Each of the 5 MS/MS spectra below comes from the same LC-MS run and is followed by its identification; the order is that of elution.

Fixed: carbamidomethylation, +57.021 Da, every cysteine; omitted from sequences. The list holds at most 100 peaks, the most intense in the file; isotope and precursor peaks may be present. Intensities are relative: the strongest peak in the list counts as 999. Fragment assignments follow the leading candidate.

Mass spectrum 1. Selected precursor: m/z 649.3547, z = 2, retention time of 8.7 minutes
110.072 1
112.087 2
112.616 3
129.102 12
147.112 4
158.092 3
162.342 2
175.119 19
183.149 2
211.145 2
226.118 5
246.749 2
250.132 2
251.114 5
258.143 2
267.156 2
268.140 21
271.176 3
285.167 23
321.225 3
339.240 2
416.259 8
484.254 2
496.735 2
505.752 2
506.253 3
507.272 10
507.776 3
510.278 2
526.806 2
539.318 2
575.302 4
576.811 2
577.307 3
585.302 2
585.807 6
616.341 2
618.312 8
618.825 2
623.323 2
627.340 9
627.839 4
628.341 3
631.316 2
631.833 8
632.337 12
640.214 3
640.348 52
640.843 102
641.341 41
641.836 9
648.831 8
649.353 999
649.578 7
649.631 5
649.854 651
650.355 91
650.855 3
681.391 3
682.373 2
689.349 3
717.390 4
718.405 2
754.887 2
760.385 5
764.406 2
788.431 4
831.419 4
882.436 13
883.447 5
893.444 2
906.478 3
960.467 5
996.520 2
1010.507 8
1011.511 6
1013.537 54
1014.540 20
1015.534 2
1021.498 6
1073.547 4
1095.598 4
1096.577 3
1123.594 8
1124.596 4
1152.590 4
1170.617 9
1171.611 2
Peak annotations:
immonium R-NH3 112.087
y1-NH3 158.092
y1 175.119
int PQ 226.118
b2-H2O 267.156
b2-NH3 268.140
y2-NH3 271.176
b2 285.167
y3 416.259
b9(2+) 505.752
b9(2+) isotope 506.253
y9(2+) 507.272
y9(2+) isotope 507.776
b4 510.278
y10-NH3(2+) 576.811
y10-NH3(2+) isotope 577.307
y5 616.341
p-H2O(2+) 640.348
p-NH3(2+) 640.843
p-NH3(2+) isotope 641.341
p(2+) 649.353
p(2+) isotope 649.854
p(2+) 2nd isotope 650.355
p(2+) 3rd isotope 650.855
b6 682.373
y6 717.390
y7 788.431
b8 882.436
b8 isotope 883.447
y9-NH3 996.520
b9 1010.507
b9 isotope 1011.511
y9 1013.537
y9 isotope 1014.540
y9 2nd isotope 1015.534
a10 1095.598
b10 1123.594
b10 isotope 1124.596
y10-NH3 1152.590
Interpretation: QRPQATAEQIR, very strong

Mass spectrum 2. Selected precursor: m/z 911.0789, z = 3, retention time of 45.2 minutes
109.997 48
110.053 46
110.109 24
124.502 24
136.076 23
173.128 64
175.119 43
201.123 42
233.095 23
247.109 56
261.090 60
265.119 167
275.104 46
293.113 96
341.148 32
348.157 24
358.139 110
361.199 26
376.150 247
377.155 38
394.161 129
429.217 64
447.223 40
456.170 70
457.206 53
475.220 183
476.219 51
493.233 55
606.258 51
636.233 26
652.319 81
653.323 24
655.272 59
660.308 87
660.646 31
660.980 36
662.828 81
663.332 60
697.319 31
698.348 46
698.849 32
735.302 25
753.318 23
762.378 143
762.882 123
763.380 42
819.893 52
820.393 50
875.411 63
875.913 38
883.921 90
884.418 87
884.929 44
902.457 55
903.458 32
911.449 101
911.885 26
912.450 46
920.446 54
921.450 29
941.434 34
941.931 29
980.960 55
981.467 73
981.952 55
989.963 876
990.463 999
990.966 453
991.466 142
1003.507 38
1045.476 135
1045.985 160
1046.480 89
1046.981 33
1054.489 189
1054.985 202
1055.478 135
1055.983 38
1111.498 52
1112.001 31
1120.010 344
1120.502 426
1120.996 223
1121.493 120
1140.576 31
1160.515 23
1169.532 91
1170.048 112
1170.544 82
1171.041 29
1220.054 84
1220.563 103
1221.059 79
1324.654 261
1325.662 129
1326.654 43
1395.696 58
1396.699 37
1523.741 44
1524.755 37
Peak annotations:
immonium Y 136.076
int TV-CO 173.128
y1 175.119
int TV 201.123
int ME-CO 233.095
int ME 261.090
a2 265.119
b2-H2O 275.104
b2 293.113
int PDQ 341.148
y2 361.199
b3-H2O 376.150
b3-H2O isotope 377.155
b3 394.161
int PDQD 456.170
b4-H2O 475.220
b4 493.233
b5-H2O 606.258
y4 652.319
y4 isotope 653.323
y10(2+) 662.828
y10(2+) isotope 663.332
y11(2+) 698.348
y11(2+) isotope 698.849
b6-H2O 735.302
b6 753.318
y13(2+) 762.378
y13(2+) isotope 762.882
y13(2+) 2nd isotope 763.380
y14(2+) 819.893
y14(2+) isotope 820.393
y15-NH3(2+) 875.411
y15-NH3(2+) isotope 875.913
y15(2+) 883.921
y15(2+) isotope 884.418
y6 902.457
y6 isotope 903.458
y16(2+) 941.434
y16(2+) isotope 941.931
y17-H2O(2+) 980.960
y17-NH3(2+) 981.467
y17(2+) 989.963
y17(2+) isotope 990.463
y17(2+) 2nd isotope 990.966
y17(2+) 3rd isotope 991.466
y7 1003.507
y18-H2O(2+) 1045.476
y18-H2O(2+) isotope 1045.985
y18-H2O(2+) 2nd isotope 1046.480
y18-H2O(2+) 3rd isotope 1046.981
y18(2+) 1054.489
y18(2+) isotope 1054.985
y18(2+) 2nd isotope 1055.478
y18(2+) 3rd isotope 1055.983
y19-NH3(2+) 1111.498
y19-NH3(2+) isotope 1112.001
y19(2+) 1120.010
y19(2+) isotope 1120.502
y19(2+) 2nd isotope 1120.996
y19(2+) 3rd isotope 1121.493
y8 1140.576
y20-H2O(2+) 1160.515
y20(2+) 1169.532
y21(2+) 1220.054
y21(2+) isotope 1220.563
y21(2+) 2nd isotope 1221.059
y10 1324.654
y10 isotope 1325.662
y10 2nd isotope 1326.654
y11 1395.696
y11 isotope 1396.699
y13 1523.741
y13 isotope 1524.755
Interpretation: EYTVMEPDQDGAAPSHTHIYQWR, very strong
Protein: Nidogen-1 (Nid1, P10493)

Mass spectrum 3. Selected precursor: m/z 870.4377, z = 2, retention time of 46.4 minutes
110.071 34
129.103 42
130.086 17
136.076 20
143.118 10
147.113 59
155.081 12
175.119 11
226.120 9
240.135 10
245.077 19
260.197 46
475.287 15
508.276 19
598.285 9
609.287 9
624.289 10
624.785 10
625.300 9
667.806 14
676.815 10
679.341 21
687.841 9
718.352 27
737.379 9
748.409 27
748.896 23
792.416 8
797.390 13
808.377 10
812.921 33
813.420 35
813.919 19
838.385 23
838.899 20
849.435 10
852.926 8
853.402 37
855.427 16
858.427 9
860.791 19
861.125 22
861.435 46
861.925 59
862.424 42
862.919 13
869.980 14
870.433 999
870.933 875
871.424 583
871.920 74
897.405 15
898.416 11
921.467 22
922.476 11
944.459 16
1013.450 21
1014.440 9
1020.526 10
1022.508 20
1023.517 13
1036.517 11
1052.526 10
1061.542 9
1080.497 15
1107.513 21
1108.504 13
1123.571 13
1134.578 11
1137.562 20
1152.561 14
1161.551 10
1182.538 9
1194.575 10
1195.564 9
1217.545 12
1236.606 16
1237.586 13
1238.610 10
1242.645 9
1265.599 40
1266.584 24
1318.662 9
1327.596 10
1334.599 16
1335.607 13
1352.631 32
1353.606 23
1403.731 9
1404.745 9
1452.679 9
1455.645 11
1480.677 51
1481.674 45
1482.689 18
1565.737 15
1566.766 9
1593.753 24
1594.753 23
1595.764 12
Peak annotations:
y1-H2O 129.103
y1-NH3 130.086
immonium Y 136.076
y1 147.113
b2 245.077
y2 260.197
y4 475.287
b11-H2O(2+) 624.289
b11-H2O(2+) isotope 624.785
b12-H2O(2+) 667.806
b12(2+) 676.815
b6 718.352
y13(2+) 748.409
b14(2+) 797.390
y14(2+) 812.921
y14(2+) isotope 813.420
y14(2+) 2nd isotope 813.919
p-H2O(2+) 861.435
p-NH3(2+) 861.925
p-NH3(2+) isotope 862.424
p-NH3(2+) 2nd isotope 862.919
p(2+) 870.433
p(2+) isotope 870.933
b8 944.459
y9 1022.508
y9 isotope 1023.517
b9 1107.513
a11 1237.586
b11 1265.599
b12-H2O 1334.599
b12-H2O isotope 1335.607
b12 1352.631
a13 1452.679
b13 1480.677
b13 isotope 1481.674
b13 2nd isotope 1482.689
b14 1593.753
b14 isotope 1594.753
b14 2nd isotope 1595.764
Interpretation: DELGFRPEYSASQLK, very strong
Protein: Poly [ADP-ribose] polymerase 1 (Parp1, P11103)

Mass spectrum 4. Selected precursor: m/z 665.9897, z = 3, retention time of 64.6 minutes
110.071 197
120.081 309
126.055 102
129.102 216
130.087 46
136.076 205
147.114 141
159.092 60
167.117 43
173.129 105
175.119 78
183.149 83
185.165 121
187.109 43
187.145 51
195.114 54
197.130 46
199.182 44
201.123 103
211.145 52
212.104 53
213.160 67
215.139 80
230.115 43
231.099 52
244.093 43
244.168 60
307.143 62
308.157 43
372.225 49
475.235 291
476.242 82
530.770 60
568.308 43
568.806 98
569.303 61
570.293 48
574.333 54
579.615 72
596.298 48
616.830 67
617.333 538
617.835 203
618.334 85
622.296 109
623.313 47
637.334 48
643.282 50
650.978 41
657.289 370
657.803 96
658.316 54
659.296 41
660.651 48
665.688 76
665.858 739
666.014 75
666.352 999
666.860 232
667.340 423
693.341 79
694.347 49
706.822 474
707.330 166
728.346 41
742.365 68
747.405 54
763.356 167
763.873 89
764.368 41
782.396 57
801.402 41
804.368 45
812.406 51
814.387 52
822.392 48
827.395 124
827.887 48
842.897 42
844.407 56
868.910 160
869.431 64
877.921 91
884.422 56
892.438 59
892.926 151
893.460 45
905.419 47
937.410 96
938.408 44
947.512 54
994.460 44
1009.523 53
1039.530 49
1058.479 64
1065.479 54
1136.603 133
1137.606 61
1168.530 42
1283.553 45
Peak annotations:
immonium F 120.081
y1-H2O 129.102
y1-NH3 130.087
y1 147.114
a2 185.165
b2 213.160
y2 307.143
y4 475.235
y4 isotope 476.242
y5 622.296
y6 693.341
y6 isotope 694.347
y7-H2O 804.368
y7 822.392
y8 937.410
y8 isotope 938.408
y9 1065.479
y11 1283.553
Interpretation: VLGSGSLVSMQDEAFPACK, very strong
Protein: Microtubule-associated protein 1S (Map1s, Q8C052)

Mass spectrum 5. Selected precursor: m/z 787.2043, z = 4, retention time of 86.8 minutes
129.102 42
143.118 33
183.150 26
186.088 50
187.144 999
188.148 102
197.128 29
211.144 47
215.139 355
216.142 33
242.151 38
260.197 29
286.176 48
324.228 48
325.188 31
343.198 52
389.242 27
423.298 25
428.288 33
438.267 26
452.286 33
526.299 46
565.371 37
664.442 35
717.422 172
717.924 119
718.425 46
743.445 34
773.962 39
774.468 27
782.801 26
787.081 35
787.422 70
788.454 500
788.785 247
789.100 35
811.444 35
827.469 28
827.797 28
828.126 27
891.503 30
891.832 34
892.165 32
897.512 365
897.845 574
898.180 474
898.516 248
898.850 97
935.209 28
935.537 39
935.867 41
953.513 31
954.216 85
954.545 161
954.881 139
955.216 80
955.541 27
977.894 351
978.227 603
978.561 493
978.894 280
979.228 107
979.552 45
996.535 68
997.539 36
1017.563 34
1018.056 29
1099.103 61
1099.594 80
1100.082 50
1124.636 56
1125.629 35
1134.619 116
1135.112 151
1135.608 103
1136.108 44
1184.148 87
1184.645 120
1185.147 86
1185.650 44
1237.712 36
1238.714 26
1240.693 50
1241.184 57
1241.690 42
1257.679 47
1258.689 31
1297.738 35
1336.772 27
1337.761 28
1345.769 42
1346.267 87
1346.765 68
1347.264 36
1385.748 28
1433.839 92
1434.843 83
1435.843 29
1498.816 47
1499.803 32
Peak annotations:
y1-H2O 129.102
int LP-CO 183.150
a2 187.144
a2 isotope 188.148
b2-H2O 197.128
int LP 211.144
b2 215.139
b2 isotope 216.142
int LAG 242.151
y2 260.197
b3 286.176
int LPL 324.228
b4-H2O 325.188
b4 343.198
y3 389.242
int PLLV 423.298
b5-H2O 438.267
y4 526.299
y12(2+) 717.422
y12(2+) isotope 717.924
y12(2+) 2nd isotope 718.425
y13(2+) 773.962
y13(2+) isotope 774.468
y21(3+) 827.469
y21(3+) isotope 827.797
y21(3+) 2nd isotope 828.126
y23(3+) 897.512
y23(3+) isotope 897.845
y23(3+) 2nd isotope 898.180
y23(3+) 3rd isotope 898.516
y24(3+) 935.209
y24(3+) isotope 935.537
y24(3+) 2nd isotope 935.867
y16(2+) 953.513
y25(3+) 954.216
y25(3+) isotope 954.545
y25(3+) 2nd isotope 954.881
y25(3+) 3rd isotope 955.216
y26(3+) 977.894
y26(3+) isotope 978.227
y26(3+) 2nd isotope 978.561
y26(3+) 3rd isotope 978.894
y8 996.535
y8 isotope 997.539
y17(2+) 1017.563
y17(2+) isotope 1018.056
y18(2+) 1099.103
y9 1124.636
y19(2+) 1134.619
y19(2+) isotope 1135.112
y19(2+) 2nd isotope 1135.608
y19(2+) 3rd isotope 1136.108
y20(2+) 1184.148
y20(2+) isotope 1184.645
y20(2+) 2nd isotope 1185.147
y20(2+) 3rd isotope 1185.650
y10 1237.712
y10 isotope 1238.714
y21(2+) 1240.693
y11 1336.772
b13-H2O 1337.761
y23(2+) 1345.769
y23(2+) isotope 1346.267
y23(2+) 2nd isotope 1346.765
y23(2+) 3rd isotope 1347.264
y12 1433.839
y12 isotope 1434.843
y12 2nd isotope 1435.843
Interpretation: TLAGLPLLVAYKDDEIPVLKDELIHELK, very strong
Protein: Eukaryotic translation initiation factor 5B (Eif5b, Q05D44)

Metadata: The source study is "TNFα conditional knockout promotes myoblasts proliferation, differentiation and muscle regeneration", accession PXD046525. The sample analysed here came from Mus musculus. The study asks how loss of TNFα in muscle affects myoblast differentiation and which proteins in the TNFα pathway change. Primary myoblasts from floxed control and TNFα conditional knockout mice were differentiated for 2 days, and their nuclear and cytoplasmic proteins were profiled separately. Conditions of this sample: material: primary myoblasts; genotype: floxed control (Tnf flox); time: 2 days differentiation; extract: nuclear protein fraction. The digestion used trypsin. Instrument: Orbitrap Exploris 480; fragmentation: HCD.